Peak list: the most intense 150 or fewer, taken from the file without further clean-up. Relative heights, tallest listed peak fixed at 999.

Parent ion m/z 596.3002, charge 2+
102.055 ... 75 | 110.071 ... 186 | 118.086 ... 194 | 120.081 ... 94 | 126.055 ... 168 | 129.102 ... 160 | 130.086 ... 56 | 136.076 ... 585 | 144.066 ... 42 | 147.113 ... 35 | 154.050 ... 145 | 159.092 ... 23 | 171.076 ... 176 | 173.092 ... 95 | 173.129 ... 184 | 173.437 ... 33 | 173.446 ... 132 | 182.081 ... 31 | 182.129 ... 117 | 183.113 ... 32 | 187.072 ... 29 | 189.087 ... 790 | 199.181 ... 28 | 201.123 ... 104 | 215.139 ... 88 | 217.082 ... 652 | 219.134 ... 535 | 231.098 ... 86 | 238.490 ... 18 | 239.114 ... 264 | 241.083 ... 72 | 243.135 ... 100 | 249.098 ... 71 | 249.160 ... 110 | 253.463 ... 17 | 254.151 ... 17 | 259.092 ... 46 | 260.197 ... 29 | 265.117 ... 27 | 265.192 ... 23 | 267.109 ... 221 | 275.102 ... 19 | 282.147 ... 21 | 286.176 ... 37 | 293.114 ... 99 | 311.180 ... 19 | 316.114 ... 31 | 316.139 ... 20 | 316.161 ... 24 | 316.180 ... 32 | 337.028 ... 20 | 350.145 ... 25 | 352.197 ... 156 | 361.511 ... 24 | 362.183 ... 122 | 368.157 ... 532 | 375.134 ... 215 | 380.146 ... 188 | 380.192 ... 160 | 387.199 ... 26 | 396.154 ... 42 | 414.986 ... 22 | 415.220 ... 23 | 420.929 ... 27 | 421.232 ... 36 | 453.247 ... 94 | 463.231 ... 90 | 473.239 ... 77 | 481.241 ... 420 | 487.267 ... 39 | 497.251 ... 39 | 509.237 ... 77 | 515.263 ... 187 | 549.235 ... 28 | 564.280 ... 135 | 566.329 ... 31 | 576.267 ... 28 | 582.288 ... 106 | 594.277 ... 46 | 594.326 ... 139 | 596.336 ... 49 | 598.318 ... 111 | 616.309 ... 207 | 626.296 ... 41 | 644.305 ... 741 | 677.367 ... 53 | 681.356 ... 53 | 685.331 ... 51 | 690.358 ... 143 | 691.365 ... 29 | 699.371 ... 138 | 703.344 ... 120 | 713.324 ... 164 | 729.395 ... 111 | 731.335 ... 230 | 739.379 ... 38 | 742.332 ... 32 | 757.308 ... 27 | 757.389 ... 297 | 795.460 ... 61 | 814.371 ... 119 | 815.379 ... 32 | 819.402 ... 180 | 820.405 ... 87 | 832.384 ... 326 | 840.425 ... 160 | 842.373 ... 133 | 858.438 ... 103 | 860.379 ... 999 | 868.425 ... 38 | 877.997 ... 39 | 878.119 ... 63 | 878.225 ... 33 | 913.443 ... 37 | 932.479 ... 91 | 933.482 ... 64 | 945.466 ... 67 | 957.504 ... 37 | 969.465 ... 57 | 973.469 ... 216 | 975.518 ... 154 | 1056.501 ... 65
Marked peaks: 118.09: y1; 219.13: y2; 598.32: y5; 699.37: y6; 975.52: y8; 217.08: b2; 380.15: b3; 594.28: b5; 731.34: b6; 860.38: b7; 973.47: b8; 201.12: y2-H2O; 681.36: y6-H2O; 957.50: y8-H2O; 576.27: b5-H2O; 713.32: b6-H2O; 842.37: b7-H2O; 1056.50: b9-H2O; 189.09: a2; 703.34: a6; 832.38: a7; 945.47: a8; 350.15: int THE-H2O; 352.20: int ITH; 362.18: int HEI-H2O; 368.16: int THE; 380.19: int HEI; 481.24: int ITHE; 515.26: int YITH; 102.06: immonium E; 110.07: immonium H; 136.08: immonium Y
Shortlist: {"SEYITHEITV": "99%"}
PTMs: none | Molecular formula: C53H82N12O19 | Calculated monoisotopic mass: 1190.5819 Da | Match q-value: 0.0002 | Protein match: Mitotic checkpoint serine/threonine-protein kinase BUB1 beta (BUB1B, O60566) | Residues: 851-860 | Organism: Homo sapiens | Order taken from the database: S1-E2

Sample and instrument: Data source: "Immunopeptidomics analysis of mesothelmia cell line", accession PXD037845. The biological source of the sample is Homo sapiens. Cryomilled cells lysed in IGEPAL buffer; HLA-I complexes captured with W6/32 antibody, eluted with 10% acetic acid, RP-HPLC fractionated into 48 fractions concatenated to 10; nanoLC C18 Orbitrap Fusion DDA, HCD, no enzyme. Protease digestion: not performed. Acquisition was done on Orbitrap Fusion.